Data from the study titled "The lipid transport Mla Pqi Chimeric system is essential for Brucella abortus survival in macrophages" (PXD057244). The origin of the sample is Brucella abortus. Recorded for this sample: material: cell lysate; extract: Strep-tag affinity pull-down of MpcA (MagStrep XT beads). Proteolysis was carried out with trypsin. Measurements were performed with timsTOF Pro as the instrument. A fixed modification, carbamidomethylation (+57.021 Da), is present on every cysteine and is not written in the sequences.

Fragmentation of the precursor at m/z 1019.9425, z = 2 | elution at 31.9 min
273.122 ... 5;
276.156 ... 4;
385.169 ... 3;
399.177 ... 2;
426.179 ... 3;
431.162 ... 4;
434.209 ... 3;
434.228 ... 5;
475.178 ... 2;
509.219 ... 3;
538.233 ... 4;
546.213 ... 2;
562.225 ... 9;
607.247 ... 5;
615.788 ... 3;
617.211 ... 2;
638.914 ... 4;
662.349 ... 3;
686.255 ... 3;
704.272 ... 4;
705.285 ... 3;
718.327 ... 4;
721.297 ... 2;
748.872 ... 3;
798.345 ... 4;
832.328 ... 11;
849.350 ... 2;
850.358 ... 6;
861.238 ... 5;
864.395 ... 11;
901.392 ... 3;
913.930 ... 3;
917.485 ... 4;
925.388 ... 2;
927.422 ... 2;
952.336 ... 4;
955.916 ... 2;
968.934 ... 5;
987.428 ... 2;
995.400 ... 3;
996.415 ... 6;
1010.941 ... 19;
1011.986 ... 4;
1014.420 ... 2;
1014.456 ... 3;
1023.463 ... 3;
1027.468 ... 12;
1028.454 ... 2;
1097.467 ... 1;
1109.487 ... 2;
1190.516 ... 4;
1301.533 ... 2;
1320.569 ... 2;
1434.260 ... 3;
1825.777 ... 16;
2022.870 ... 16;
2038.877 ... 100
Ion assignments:
| m/z | ion |
|---|---|
| 276.16 | y2 |
| 426.18 | b4-18 |
| 434.23 | y4 |
| 607.25 | b5 |
| 704.27 | b6-17 |
| 721.30 | b6 |
| 798.35 | y13(2+) |
| 832.33 | b7-17 |
| 849.35 | b7 |
| 864.40 | y8 |
| 955.92 | y16(2+) |
| 995.40 | b8-17 |
| 1010.94 | prec-18(2+) |
| 1027.47 | y9 |
| 1190.52 | y10 |
| 1301.53 | y11-17 |
| 2038.88 | prec |
ID: QSPMYNQYYSDVESAEK
ID confidence: 0.99
Other contenders: none in contention
Modifications: none; Intensity explained: 55%; Bonds covered: 9 of 16; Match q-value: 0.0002; Observed mass: 2037.870 Da